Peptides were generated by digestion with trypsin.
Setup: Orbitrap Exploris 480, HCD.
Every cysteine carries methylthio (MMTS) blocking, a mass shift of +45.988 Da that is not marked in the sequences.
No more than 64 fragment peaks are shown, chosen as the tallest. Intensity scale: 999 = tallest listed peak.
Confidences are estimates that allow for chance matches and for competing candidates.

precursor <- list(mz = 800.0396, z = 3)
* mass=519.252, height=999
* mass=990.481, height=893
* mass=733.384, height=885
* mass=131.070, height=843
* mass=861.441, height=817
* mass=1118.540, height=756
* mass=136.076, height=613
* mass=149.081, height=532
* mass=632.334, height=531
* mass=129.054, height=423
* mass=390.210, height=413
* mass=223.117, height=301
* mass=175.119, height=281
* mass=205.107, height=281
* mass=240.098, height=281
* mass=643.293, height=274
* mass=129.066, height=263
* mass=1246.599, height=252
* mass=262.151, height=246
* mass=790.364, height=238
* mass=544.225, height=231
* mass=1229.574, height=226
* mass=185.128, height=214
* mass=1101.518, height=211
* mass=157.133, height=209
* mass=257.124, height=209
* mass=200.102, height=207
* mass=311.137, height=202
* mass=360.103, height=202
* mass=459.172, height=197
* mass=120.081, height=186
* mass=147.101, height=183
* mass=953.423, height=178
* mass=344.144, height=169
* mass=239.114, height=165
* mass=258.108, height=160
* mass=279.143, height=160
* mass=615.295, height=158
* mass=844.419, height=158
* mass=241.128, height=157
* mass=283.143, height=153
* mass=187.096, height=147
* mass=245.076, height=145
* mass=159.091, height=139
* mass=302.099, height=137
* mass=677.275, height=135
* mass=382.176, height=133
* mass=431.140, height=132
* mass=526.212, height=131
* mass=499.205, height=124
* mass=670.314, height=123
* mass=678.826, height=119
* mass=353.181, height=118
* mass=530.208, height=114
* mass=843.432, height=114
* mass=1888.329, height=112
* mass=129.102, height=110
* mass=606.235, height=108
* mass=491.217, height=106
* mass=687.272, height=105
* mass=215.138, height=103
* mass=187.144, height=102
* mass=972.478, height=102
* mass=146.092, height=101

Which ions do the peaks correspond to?
175.119 (y1 +R) | 262.151 (y2 +S) | 390.210 (y3 +Q) | 519.252 (y4 +E) | 632.334 (y5 +I) | 733.384 (y6 +T) | 861.441 (y7 +Q) | 990.481 (y8 +E) | 1118.540 (y9 +Q) | 1246.599 (y10 +Q) | 185.128 (b2 +LA) | 544.225 (b5 +DDE) | 643.293 (b6 +V) | 790.364 (b7 +F) | 953.423 (b8 +Y) | 187.096 (y3-NH3++) | 843.432 (y7-H2O) | 844.419 (y7-NH3) | 972.478 (y8-H2O) | 1101.518 (y9-NH3) | 1229.574 (y10-NH3) | 615.295 (y10-NH3++) | 678.826 (y11-H2O++) | 526.212 (b5-H2O) | 157.133 (a2) | 187.144 (TI-CO internal) | 200.102 (AQ internal) | 215.138 (TI internal) | 240.098 (QE-H2O internal) | 245.076 (DE internal) | 257.124 (QQ internal) | 258.108 (QE internal) | 283.143 (FY-CO internal) | 302.099 (ADD internal) | 311.137 (FY internal) | 344.144 (DEV internal) | 360.103 (DDE internal) | 382.176 (FYA internal) | 431.140 (ADDE internal) | 459.172 (DDEV internal) | 120.081 (immonium F) | 136.076 (immonium Y)

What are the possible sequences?
1. LADDEVFYAQQQEQTIEQSR (almost certain, 99%)

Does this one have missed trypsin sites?
There are none.

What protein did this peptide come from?
Eukaryotic translation initiation factor 3 subunit A (Mp_4g02610, A0AAF6B5K3), residues 714 to 733; number of other genes with the same peptide: 1.